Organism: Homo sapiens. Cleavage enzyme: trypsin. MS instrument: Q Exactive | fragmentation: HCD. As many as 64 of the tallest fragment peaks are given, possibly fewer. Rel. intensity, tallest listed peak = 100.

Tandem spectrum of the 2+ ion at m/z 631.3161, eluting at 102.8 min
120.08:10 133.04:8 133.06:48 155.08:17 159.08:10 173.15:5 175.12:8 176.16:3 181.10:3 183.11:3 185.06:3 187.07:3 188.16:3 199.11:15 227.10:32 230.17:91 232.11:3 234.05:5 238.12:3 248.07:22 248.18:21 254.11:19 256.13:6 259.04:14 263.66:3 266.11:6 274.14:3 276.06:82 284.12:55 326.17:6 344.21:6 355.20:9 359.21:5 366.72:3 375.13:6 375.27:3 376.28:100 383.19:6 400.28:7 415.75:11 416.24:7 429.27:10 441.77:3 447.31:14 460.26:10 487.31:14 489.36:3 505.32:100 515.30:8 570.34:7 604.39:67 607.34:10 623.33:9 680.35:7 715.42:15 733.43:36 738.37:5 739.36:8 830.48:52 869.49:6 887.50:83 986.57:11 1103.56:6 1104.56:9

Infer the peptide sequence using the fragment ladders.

At charge 2+, a precursor m/z of 631.3161 gives a neutral mass of 1260.618 Da.

From the C-terminus, the y series, with water plus one proton (19.018) as its origin:
y1 376.28: +357.26 = K(+229.16)
y2 505.32: +129.04 = E
y3 604.39: +99.07 = V
y4 733.43: +129.04 = E
y5 830.48: +97.05 = P
y6 887.50: +57.02 = G
y7 986.57: +99.07 = V
Delta (MH+ - last y): 275.05 = possibly C(+57.02) + D (order not shown)

The b ladder begins at 1.007 (a proton) and is read from the N-terminus:
b2 276.06: +275.05 = possibly C(+57.02) + D (order not shown)
b3 375.13: +99.07 = V

That gives [gap 275.05]VGPEVEK(+229.16); these steps do not settle the rest.

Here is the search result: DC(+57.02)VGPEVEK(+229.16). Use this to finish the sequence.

DC(+57.02) accounts for the 275.05 gap (calc. 275.058).
Peptide mass: 1260.622 Da (calculated).

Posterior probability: 99%
Fragment matches: 376.28 [y1] | 505.32 [y2] | 230.17 [cleaved tag] | 887.50 [y6] | 276.06 [b2] | 604.39 [y3] | 284.12 [internal-GPE] | 830.48 [y5] | 733.43 [y4] | 227.10 [internal-PE] | 248.07 [a2] | 155.08 [internal-GP] | 715.42 [y4-H2O] | 199.11 [internal-PE-CO] | 487.31 [y2-H2O] | 415.75 [y5^2+] | 986.57 [y7] | 133.04 [imm. C(cam)] | 375.13 [b3] | 869.49 [y6-H2O] | 266.11 [internal-GPE-H2O] | 326.17 [internal-PEV] | 383.19 [internal-VGPE]